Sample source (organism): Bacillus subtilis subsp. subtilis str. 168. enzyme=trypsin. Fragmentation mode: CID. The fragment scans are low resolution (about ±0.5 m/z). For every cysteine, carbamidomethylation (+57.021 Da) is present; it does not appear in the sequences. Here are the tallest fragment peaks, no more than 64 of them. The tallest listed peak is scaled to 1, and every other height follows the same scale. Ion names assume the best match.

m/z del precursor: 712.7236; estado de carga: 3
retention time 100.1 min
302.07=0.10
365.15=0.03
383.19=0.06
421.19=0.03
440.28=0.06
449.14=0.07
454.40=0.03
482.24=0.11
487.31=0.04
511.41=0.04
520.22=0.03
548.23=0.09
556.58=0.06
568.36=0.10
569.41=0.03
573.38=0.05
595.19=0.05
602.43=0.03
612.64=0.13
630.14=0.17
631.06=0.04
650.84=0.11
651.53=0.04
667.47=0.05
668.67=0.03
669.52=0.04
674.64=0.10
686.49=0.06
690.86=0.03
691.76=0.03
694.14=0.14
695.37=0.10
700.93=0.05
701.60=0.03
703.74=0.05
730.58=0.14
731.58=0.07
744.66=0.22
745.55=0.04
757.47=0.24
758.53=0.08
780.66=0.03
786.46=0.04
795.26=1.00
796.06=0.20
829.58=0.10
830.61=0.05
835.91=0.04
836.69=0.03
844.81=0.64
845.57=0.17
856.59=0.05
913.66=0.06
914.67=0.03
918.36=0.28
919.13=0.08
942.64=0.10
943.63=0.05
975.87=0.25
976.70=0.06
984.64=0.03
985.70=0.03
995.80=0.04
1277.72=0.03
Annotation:
y14^2 795.26
y15^2 844.81
y16^2 918.36
y17^2 975.87
y13^2 744.66
y11^2 630.14
y12^2 694.14
y16^3 612.64
y17^3 650.84
y18^3 674.64
b3 302.07
b5 548.23
b4 449.14
y10^2 556.58
y6 686.49
y8 856.59
y5 573.38
b18^2 995.80
Best match: DADFVTTQFRVGLLQARAK
Chance of being right: 99%
Other contenders: n/a
Monoisotopic mass: 2135.1487 Da
Precursor error: +0.1 ppm
Backbone bonds with an ion: 13 of 18
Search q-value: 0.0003
Protein: Probable 6-phospho-beta-glucosidase (licH, P46320)
Location: 80-98
Protein's organism: Bacillus subtilis
Observed mass: 2135.149 Da
Order not shown by the fragments: R10-V11, G12-L13, Q15-A18